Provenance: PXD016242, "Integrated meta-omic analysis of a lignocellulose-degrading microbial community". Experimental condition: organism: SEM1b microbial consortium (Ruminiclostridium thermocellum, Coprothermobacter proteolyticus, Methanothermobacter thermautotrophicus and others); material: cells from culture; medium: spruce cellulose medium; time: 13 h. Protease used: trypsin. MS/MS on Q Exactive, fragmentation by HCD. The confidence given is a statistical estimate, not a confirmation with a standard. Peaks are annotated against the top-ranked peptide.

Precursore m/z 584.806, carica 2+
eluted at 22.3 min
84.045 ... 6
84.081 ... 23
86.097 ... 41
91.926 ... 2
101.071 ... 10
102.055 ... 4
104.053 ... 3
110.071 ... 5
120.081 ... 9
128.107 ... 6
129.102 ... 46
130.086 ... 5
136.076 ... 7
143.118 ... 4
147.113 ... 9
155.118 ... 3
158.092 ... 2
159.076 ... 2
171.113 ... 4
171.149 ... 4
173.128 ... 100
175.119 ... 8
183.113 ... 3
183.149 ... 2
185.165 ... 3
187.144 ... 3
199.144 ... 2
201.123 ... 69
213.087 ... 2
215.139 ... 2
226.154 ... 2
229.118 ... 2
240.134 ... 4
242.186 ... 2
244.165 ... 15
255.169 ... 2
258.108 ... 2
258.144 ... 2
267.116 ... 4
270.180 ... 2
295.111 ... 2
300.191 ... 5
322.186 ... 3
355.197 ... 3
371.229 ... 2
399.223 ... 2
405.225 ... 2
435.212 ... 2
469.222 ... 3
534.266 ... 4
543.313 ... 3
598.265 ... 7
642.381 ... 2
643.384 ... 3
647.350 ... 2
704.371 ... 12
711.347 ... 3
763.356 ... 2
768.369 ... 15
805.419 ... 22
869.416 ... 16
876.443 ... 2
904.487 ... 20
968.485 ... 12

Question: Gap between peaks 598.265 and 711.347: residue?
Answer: The difference is 113.082, which corresponds to leucine or isoleucine (L/I), residue mass 113.084.

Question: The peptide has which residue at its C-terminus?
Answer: Arginine (R)

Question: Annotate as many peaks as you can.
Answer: y1 (175.12), y2 (322.19), y3 (469.22), y4 (598.27), y5 (711.35), y6 (768.37), y7 (869.42), y7^2+ (435.21), y8 (968.49), b2 (201.12), b3 (300.19), y1-17 (158.09), y3-64 (405.23), y4-64 (534.27), y5-64 (647.35), y6-64 (704.37), y7-64 (805.42), y8-64 (904.49), b2-18 (183.11), a2 (173.13), int GI-28 (143.12), int TG (159.08), int GI (171.11), int VV-28 (171.15), int VV (199.14), int VTG-18 (240.13), int VTG (258.14), int M(+15.99)F-28 (267.12), int M(+15.99)F (295.11), int VTGI (371.23), imm E-18 (84.05), imm L/I (86.10), imm E (102.06), imm M (104.05), imm F (120.08)

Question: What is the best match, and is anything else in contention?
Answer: TVVTGIEM(+15.99)FR, firm, 99%

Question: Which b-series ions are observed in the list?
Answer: b2 and b3.